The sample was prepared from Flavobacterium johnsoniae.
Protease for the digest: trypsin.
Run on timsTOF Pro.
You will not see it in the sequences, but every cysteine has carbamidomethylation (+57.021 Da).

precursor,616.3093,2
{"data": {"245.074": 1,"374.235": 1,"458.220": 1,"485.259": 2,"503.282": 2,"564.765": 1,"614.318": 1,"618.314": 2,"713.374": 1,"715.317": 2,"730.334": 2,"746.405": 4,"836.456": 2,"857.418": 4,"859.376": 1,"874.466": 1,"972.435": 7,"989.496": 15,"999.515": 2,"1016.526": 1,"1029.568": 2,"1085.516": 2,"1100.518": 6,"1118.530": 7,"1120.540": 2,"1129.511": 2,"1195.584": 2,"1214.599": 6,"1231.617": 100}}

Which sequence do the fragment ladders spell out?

Given a precursor m/z of 616.3093 and a charge of 2+, the neutral mass equals 1230.604 Da.

y ladder (C-terminus first), start = water + proton (19.018):
y ion 374.235: +355.217 = unidentified residues
y ion 503.282: +129.047 = E
y ion 618.314: +115.032 = D
y ion 746.405: +128.091 = K
y ion 874.466: +128.061 = Q
y ion 989.496: +115.030 = D
y ion 1118.530: +129.034 = E
Taking the last y ion from MH+ leaves 113.08 = L/I

Series: b; read from: N-terminus; start: a proton (1.007):
b ion 614.318: +613.311 = unidentified residues
b ion 972.435: +358.117 = unidentified residues
b ion 1085.516: +113.081 = L/I
Delta (MH+ - H2O - last b): 128.08 = K

The complement of y 374.235 lies 114.05 from b 972.435: N

It matches LEDQKDENIK, which is 1230.609 Da by calculation. Caveat: nothing in these steps tells L from I.

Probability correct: 0.99
Annotated peaks: 374.235 is y3, 503.282 is y4, 614.318 is b5, 618.314 is y5, 746.405 is y6, 874.466 is y7, 972.435 is b8, 989.496 is y8, 1085.516 is b9, 1100.518 is y9-H2O, 1118.530 is y9, 1231.617 is prec